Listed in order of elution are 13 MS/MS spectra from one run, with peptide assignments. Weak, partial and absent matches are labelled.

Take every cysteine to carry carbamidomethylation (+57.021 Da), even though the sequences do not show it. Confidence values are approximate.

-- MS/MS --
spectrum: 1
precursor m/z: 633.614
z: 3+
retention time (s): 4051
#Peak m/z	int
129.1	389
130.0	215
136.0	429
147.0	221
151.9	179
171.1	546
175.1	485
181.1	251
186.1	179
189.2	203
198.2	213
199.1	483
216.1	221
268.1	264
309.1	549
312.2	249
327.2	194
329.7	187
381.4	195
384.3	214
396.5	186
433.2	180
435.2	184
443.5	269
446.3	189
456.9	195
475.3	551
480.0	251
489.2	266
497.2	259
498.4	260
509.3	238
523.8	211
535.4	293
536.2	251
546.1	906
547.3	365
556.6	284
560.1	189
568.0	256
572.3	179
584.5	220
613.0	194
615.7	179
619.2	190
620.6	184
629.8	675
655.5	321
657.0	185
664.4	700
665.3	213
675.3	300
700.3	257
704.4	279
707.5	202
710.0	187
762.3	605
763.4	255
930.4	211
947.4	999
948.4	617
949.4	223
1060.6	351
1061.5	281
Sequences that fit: {"ESQGAS(ph)PTLGQSEAYHR with an M+1 precursor": "strong, 85%", "ES(ph)QGASPTLGQSEAYHR with an M+1 precursor": "very weak, 5%", "ESQGASPT(ph)LGQSEAYHR with an M+1 precursor": "very weak, 5%"}
Too few site-determining ions to place the modification firmly.
Explained intensity: 42%
From protein: J protein JJJ2 (JJJ2, P46997)
Observed mass: 1897.820 Da (M+1 peak)
Labelled peaks, assuming the first:
ion	m/z
y_8	947.4
y_4	546.1
y_12-H3PO4++	664.4
y_11++	629.8
y_8 M+1	948.4
y_6	762.3
y_3	475.3
y_1	175.1
b_2-H2O	199.1
Imm-Y	136.0
y_9	1060.6
y_5	675.3
y_9 M+1	1061.5
y_6 M+1	763.4
y_2	312.2
y_8-NH3	930.4
b_3-H2O	327.2

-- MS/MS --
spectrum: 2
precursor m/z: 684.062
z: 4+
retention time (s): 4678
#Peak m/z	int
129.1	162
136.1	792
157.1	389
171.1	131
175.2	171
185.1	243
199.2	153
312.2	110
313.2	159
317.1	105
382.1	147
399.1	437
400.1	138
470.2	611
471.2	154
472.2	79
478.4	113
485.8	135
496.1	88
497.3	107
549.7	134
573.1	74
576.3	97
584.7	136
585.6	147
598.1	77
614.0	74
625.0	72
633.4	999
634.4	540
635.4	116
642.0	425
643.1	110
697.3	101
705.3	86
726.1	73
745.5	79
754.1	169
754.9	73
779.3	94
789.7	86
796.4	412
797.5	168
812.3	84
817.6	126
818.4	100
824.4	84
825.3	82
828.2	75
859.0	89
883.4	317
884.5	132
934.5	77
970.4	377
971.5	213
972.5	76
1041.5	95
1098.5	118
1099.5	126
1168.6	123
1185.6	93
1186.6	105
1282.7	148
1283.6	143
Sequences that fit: {"LAPTNSGGS(ph)GGKLDDPSGASSYYASHR with an M+1 precursor": "weak, 45%", "LAPTNS(ph)GGSGGKLDDPSGASSYYASHR with an M+1 precursor": "weak, 40%", "LAPT(ph)NSGGSGGKLDDPSGASSYYASHR with an M+1 precursor": "very weak, 15%"}
Too few site-determining ions to place the modification firmly.
From protein: LAS seventeen-binding protein 3 (LSB3, P43603)
Observed mass: 2732.219 Da (M+1 peak)
Labelled peaks, assuming the first:
ion	m/z
y_5	633.4
Imm-Y	136.1
y_4	470.2
y_5 M+1	634.4
y_3	399.1
y_12++	642.0
y_6	796.4
a_2 or y_1-H2O	157.1
y_8	970.4
y_7	883.4
b_2	185.1
y_8 M+1	971.5
y_1	175.2
y_4 M+1	471.2
y_12	1282.7
y_16+++	585.6
y_12 M+1	1283.6
y_3 M+1	400.1
y_8++	485.8
y_10++	549.7
y_7 M+1	884.5
y_11-NH3	1168.6
y_10	1098.5
y_2	312.2
b_5	497.3
y_5++	317.1
y_9	1041.5
y_6-NH3	779.3
y_11	1185.6
b_10-H3PO4	824.4
y_18++	934.5
b_15++	726.1

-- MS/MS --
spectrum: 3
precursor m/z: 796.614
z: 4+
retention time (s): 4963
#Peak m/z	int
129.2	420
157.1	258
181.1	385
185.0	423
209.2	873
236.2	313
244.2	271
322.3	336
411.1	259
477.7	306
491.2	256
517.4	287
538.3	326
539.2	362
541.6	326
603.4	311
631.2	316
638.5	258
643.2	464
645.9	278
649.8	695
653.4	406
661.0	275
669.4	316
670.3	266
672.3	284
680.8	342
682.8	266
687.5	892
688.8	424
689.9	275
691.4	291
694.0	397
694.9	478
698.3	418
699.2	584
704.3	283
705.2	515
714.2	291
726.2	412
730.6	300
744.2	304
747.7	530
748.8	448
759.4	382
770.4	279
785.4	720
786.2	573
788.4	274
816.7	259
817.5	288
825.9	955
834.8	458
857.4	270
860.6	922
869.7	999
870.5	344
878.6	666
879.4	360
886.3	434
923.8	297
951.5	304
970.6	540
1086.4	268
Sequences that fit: {"HALSEDSISHTGN(deam)GSSSSPSSASLTPVTSSS(ph)K": "strong, 90%"}
Explained intensity: 29%
From protein: Ubiquitin ligase-binding protein BUL1 (BUL1, P48524)
Observed mass: 3182.427 Da
Labelled peaks:
ion	m/z
y_7-H3PO4	687.5
b_2	209.2
y_7	785.4
b_18++	878.6
b_20++	970.6
b_17++	834.8
y_8	886.3
y_1-H2O	129.2
b_6	653.4
a_2	181.1
b_3	322.3
b_5	538.3
b_14++	704.3
y_8-H3PO4	788.4
y_10	1086.4
y_5-H3PO4	491.2

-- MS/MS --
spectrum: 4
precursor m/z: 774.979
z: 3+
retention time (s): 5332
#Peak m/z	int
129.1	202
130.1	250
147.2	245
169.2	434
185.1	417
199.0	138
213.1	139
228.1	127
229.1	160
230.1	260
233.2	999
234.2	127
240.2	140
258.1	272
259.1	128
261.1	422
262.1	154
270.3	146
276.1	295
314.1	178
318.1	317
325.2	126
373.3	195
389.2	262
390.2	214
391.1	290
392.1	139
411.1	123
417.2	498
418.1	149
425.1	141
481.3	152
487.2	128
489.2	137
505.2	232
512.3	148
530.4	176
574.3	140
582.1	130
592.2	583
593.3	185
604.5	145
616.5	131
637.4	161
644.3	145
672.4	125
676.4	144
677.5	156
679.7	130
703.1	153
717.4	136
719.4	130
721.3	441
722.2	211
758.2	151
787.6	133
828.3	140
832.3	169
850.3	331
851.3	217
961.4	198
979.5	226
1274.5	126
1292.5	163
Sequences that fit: {"M(ox)IGVLNNSSES(ph)DEEESNDEK with an M+1 precursor": "weak, 60%", "M(ox)IGVLNNSS(ph)ESDEEESNDEK with an M+1 precursor": "very weak, 25%", "M(ox)IGVLNNS(ph)SESDEEESNDEK with an M+1 precursor": "very weak, 15%"}
Too few site-determining ions to place the modification firmly.
From protein: 26S proteasome regulatory subunit RPN13 (RPN13, O13563)
Observed mass: 2321.915 Da (M+1 peak)
Labelled peaks, assuming the first:
ion	m/z
a_2	233.2
y_5	592.2
b_4	417.2
y_6	721.3
b_2	261.1
y_7	850.3
b_3	318.1
y_2	276.1
y_3	391.1
y_2-H2O	258.1
a_4	389.2
y_1-NH3	130.1
y_1	147.2
y_4	505.2
y_8	979.5
y_7 M+1	851.3
y_6 M+1	722.2
y_8-H2O	961.4
y_5 M+1	593.3
b_5	530.4
y_7-H2O	832.3
y_11-H3PO4	1292.5
b_4 M+1	418.1
b_5-H2O	512.3
b_6	644.3
y_4-H2O	487.2
b_12++	672.4

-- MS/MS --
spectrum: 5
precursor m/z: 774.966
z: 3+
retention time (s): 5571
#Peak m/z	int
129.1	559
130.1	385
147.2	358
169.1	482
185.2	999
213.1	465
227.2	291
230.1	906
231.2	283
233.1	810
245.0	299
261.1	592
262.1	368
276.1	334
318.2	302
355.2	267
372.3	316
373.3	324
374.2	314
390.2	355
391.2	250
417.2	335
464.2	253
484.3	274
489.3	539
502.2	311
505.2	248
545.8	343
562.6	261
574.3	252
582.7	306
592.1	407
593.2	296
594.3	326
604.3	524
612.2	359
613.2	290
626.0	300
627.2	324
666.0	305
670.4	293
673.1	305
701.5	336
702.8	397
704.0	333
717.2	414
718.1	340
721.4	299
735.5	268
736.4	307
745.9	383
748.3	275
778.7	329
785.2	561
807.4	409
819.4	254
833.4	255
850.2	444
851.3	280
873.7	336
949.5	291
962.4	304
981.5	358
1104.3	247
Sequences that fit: {"DNVGNSS(ph)DTEDM(ox)DEIDVQDK with an M+1 precursor": "weak, 45%", "DNVGNS(ph)SDTEDM(ox)DEIDVQDK with an M+1 precursor": "very weak, 35%", "DNVGNSSDT(ph)EDM(ox)DEIDVQDK with an M+1 precursor": "very weak, 20%"}
Too few site-determining ions to place the modification firmly.
From protein: Nucleus-vacuole junction protein 2 (NVJ2, Q06833)
Observed mass: 2321.876 Da (M+1 peak)
Labelled peaks, assuming the first:
ion	m/z
b_2	230.1
y_13++	785.2
y_1-H2O	129.1
y_4	489.3
y_5	604.3
y_2	262.1
y_10++	612.2
y_1	147.2
y_3	390.2
y_2-NH3 or y_4++	245.0
y_14-H3PO4++	819.4
y_19++	1104.3

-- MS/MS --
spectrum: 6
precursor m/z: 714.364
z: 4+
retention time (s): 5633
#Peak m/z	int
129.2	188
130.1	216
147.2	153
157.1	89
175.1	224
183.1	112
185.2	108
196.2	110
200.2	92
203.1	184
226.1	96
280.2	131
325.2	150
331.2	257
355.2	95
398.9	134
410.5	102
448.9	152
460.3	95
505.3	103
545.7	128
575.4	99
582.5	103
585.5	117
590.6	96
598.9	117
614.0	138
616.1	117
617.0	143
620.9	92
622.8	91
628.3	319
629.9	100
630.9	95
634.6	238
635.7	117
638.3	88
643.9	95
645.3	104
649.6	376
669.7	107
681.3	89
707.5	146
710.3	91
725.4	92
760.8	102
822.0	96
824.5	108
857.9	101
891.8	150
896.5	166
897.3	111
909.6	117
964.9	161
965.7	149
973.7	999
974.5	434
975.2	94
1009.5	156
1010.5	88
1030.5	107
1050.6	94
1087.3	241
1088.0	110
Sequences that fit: {"TTTS(ph)PINIPGGNRDNLIIGPHSHSFK with an M+1 precursor": "moderate, 75%", "TTT(ph)SPINIPGGNRDNLIIGPHSHSFK with an M+1 precursor": "very weak, 10%"}
Too few site-determining ions to place the modification firmly.
From protein: PHO85 cyclin-7 (PCL7, P40186)
Observed mass: 2853.427 Da (M+1 peak)
Labelled peaks, assuming the first:
ion	m/z
y_18++	973.7
y_18+++	649.6
y_20++	1087.3
a_2	175.1
y_1-NH3	130.1
y_1-H2O	129.2
b_2	203.1
y_8 or y_16++	896.5
y_9	1009.5
y_1	147.2
y_8++	448.9
y_20+++ or y_6-NH3	725.4
b_6	681.3
y_9 M+1	1010.5

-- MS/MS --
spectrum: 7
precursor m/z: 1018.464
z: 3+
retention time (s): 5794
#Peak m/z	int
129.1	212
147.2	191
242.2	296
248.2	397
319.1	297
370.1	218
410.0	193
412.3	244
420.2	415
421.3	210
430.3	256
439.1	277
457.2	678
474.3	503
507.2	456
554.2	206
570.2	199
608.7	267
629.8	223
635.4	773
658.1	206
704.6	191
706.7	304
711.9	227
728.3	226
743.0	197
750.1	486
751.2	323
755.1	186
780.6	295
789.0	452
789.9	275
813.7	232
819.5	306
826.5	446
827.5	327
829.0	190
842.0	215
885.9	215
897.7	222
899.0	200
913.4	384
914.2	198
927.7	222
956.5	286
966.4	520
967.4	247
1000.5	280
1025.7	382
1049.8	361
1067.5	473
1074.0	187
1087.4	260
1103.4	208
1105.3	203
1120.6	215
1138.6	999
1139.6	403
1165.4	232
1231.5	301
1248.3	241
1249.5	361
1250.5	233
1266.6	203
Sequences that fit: {"KGSSNPPSASSSNNNFLQATFS(ph)N(deam)GASTATK": "strong, 90%"}
Explained intensity: 52%
From protein: Ubiquitin ligase-binding protein BUL2 (BUL2, Q03758)
Observed mass: 3052.370 Da
Labelled peaks:
ion	m/z
y_12-H3PO4	1138.6
y_7	635.4
b_10++ or b_5-NH3	457.2
y_10-H3PO4	966.4
b_5	474.3
y_8	750.1
y_11-H3PO4	1067.5
y_5	507.2
b_16++	789.0
b_9	826.5
y_4	420.2
y_12-H3PO4 M+1	1139.6
y_2	248.2
b_10	913.4
y_9-H3PO4	819.5
y_3	319.1
b_11	1000.5
b_12	1087.4
y_10-H3PO4 M+1	967.4
y_11	1165.4
y_1-H2O	129.1
b_22-H3PO4++	1103.4
b_6-NH3	554.2
y_13-H3PO4	1266.6
b_10 M+1	914.2
y_1	147.2

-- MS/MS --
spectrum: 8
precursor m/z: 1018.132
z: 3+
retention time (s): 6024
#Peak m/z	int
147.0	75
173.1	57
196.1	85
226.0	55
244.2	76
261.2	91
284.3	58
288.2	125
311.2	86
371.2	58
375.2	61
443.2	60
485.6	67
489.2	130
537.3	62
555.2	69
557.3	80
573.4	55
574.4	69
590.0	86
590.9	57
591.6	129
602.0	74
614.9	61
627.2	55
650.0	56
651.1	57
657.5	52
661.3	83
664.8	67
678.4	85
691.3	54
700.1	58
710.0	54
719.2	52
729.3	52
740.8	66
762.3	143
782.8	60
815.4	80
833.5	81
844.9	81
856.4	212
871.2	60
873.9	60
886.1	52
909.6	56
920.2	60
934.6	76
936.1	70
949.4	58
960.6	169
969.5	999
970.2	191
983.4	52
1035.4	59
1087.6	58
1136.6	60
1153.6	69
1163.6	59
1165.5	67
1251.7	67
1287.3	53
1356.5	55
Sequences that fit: {"GSPS(ph)PSSNRDTLFSLSSDTTTATATNNNK with an M+1 precursor": "weak, 50%", "GS(ph)PSPSSNRDTLFSLSSDTTTATATNNNK with an M+1 precursor": "very weak, 20%", "GSPSPS(ph)SNRDTLFSLSSDTTTATATNNNK with an M+1 precursor": "very weak, 5%", "GSPSPSS(ph)NRDTLFSLSSDTTTATATNNNK with an M+1 precursor": "very weak, 5%"}
Too few site-determining ions to place the modification firmly.
From protein: Uncharacterized membrane protein YCR061W (YCR061W, P25639)
Observed mass: 3051.374 Da (M+1 peak)
Labelled peaks, assuming the first:
ion	m/z
y_27+++	970.2
y_7	762.3
y_4	489.2
b_12-H3PO4++	591.6
y_2	261.2
b_4-H3PO4	311.2
y_5	590.0
y_6	661.3
y_8	833.5
y_8-H2O	815.4
y_1	147.0
b_13-H3PO4++	664.8
y_12	1251.7
y_3	375.2
y_11	1136.6
y_10	1035.4
b_18-H3PO4++	909.6
y_26-H3PO4++	1356.5

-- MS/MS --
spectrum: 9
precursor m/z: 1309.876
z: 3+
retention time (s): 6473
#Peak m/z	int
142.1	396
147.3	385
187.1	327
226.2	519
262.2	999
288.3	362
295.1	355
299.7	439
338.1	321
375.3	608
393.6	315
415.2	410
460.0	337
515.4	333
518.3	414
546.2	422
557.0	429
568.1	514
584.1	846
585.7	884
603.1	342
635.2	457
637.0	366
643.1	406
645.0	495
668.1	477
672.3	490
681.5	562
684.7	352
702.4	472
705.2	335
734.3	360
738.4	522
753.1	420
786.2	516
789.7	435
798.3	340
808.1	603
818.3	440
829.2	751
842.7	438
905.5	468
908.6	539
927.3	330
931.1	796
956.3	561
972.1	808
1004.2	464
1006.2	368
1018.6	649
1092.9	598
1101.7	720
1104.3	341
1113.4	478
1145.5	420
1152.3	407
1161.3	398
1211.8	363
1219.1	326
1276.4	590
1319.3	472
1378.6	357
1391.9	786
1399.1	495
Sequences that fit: {"ENEDDNTGDADDEVEDDTNQVESANTSIDGEEVIDK with an M+1 precursor": "weak, 50%"}
Observed mass: 3926.606 Da (M+1 peak)
Labelled peaks:
ion	m/z
y_2	262.2
y_3	375.3
b_7	818.3
b_21++	1161.3
y_1	147.3
b_5 or y_5	603.1
y_10	1104.3

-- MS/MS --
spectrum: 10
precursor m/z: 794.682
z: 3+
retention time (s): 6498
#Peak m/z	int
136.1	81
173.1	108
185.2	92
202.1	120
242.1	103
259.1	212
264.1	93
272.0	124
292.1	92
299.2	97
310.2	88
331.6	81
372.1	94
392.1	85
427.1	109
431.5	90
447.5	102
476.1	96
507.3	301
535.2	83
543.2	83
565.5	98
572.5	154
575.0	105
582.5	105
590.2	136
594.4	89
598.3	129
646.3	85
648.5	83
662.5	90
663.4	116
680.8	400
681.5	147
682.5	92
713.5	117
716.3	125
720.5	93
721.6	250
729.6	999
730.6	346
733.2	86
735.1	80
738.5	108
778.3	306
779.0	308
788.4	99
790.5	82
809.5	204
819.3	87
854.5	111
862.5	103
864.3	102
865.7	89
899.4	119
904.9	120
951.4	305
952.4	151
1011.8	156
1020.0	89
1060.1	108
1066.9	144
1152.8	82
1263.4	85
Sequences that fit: {"NSGLQYYPPDQS(ph)PSSSFSSPR with an M+1 precursor": "strong, 90%", "NSGLQYYPPDQSPSSSFSS(ph)PR with an M+1 precursor": "very weak, 5%"}
Too few site-determining ions to place the modification firmly.
Explained intensity: 36%
From protein: GID complex subunit 1 (VID30, P53076)
Observed mass: 2381.024 Da (M+1 peak)
Labelled peaks, assuming the first:
ion	m/z
y_14-H3PO4++ or y_13++	729.6
y_14++	778.3
y_9	951.4
b_3	259.1
b_18++	1011.8
y_9 M+1	952.4
y_12++	681.5
y_2	272.0
b_2	202.1
b_6	663.4
y_8	854.5
y_11-H3PO4++	575.0
b_3-NH3	242.1
p-H2O+++	788.4
b_4	372.1
b_6-NH3	646.3
Imm-Y	136.1

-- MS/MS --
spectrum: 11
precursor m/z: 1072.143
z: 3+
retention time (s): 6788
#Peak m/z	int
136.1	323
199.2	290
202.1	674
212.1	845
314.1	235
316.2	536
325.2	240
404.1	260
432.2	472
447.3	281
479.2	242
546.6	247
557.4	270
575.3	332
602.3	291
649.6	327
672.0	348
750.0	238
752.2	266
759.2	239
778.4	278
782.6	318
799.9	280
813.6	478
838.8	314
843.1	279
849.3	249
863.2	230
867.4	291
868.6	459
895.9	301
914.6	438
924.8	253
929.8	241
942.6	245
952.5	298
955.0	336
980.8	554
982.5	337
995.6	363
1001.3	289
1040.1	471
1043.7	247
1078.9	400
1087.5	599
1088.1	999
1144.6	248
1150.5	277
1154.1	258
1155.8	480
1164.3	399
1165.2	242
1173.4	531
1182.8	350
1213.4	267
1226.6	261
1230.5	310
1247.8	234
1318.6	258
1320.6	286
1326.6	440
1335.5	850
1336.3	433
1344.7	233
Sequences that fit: {"NSNMPNIGNPSSINMSDFGRPPNNSS(ph)QTR with an M+1 precursor": "weak, 50%", "NSNMPNIGNPSSINMSDFGRPPNNS(ph)SQTR with an M+1 precursor": "very weak, 35%", "NSNMPNIGNPSSINMSDFGRPPNNSSQT(ph)R with an M+1 precursor": "very weak, 10%"}
Too few site-determining ions to place the modification firmly.
From protein: Styryl dye vacuolar localization protein 3 (SVL3, Q03088)
Observed mass: 3213.407 Da (M+1 peak)
Labelled peaks, assuming the first:
ion	m/z
y_19++	1088.1
y_24++ or y_25-H3PO4++	1335.5
b_2	202.1
b_3	316.2
b_22-H2O++	1155.8
b_13	1326.6
y_18-H3PO4++	995.6
y_9-H3PO4	982.5
y_17++ or y_28-H3PO4+++	1001.3
b_4	447.3
y_13++	778.4
y_3	404.1
y_21-H3PO4++	1144.6
b_9	942.6

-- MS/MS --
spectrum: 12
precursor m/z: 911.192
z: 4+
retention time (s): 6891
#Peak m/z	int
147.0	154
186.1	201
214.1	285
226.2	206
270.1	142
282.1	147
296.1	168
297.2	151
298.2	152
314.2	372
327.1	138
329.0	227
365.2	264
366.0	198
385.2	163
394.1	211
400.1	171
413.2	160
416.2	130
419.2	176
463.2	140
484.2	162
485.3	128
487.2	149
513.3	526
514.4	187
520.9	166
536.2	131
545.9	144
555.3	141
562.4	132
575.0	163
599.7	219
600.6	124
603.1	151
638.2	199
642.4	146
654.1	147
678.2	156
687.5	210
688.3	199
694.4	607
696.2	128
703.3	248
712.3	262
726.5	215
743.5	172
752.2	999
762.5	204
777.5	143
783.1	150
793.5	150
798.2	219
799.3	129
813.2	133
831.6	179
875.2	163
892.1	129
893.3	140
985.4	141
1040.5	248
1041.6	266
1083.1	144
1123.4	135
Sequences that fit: {"NVDAPVTADTPPAQTFTPSEVPPST(ph)PQQSSPPTAK with an M+1 precursor": "moderate, 75%", "NVDAPVTADTPPAQTFTPSEVPPS(ph)TPQQSSPPTAK with an M+1 precursor": "very weak, 10%"}
Too few site-determining ions to place the modification firmly.
From protein: Suppressor of yeast profilin deletion (SYP1, P25623)
Observed mass: 3640.739 Da (M+1 peak)
Labelled peaks, assuming the first:
ion	m/z
y_14++ or y_15-H3PO4++	752.2
y_5	513.3
b_2	214.1
y_10	1040.5
y_13++ or y_14-H3PO4++	703.3
y_7	687.5
a_2	186.1
y_5 M+1	514.4
b_4	400.1
y_10++	520.9
y_1	147.0
y_4	416.2

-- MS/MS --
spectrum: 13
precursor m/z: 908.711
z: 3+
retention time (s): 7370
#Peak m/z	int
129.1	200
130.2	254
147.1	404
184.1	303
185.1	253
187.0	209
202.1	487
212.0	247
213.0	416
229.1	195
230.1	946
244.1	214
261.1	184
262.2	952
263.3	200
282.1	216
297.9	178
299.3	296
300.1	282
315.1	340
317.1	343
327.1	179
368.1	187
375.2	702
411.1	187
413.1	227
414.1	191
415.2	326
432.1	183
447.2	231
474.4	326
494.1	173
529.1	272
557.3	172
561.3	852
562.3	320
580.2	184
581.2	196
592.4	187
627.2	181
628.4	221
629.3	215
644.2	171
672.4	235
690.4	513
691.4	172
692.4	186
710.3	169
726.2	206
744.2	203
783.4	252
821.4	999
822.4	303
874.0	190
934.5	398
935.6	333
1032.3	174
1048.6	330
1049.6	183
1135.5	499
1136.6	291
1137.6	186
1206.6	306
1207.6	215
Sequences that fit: {"NDSNDDNN(deam)GNNNNDASNLMESVLDK": "very weak, 35%", "NDSN(deam)DDNNGNNNNDASNLMESVLDK": "very weak, 10%", "NDSNDDNNGNNN(deam)NDASNLMESVLDK": "very weak, 10%", "NDSNDDNNGNN(deam)NNDASNLMESVLDK": "very weak, 5%"}
Observed mass: 2723.111 Da
Labelled peaks, assuming the first:
ion	m/z
y_7	821.4
y_2	262.2
b_2	230.1
y_5	561.3
y_3	375.2
y_6	690.4
y_10	1135.5
a_2	202.1
b_2-NH3	213.0
y_1	147.1
y_8	934.5
b_3	317.1
y_9	1048.6
y_4	474.4
y_5 M+1	562.3
y_11	1206.6
y_7 M+1	822.4
y_10 M+1	1136.6
b_5-NH3	529.1
b_2-H2O	212.0
y_6-H2O	672.4
b_4-H2O	413.1
y_11 M+1	1207.6
y_2-H2O	244.1
y_1-H2O	129.1
y_9 M+1	1049.6
y_19++	1032.3
y_6 M+1	691.4
b_6-NH3	644.2

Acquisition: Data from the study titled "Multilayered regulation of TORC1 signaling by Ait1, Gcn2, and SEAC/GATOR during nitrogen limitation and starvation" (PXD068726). In terms of species, the sample is from Saccharomyces cerevisiae. Proteins reduced/alkylated (TCEP, iodoacetamide), digested with LysC then trypsin, C18 desalted, phosphopeptides enriched with Ti(IV)-IMAC (flow-through kept for total protein); label-free LC-MS/MS on Orbitrap Fusion Lumos. Digestion of the proteins employed trypsin. The data come from Orbitrap Fusion Lumos. The fragment scans are low resolution (about ±0.5 m/z).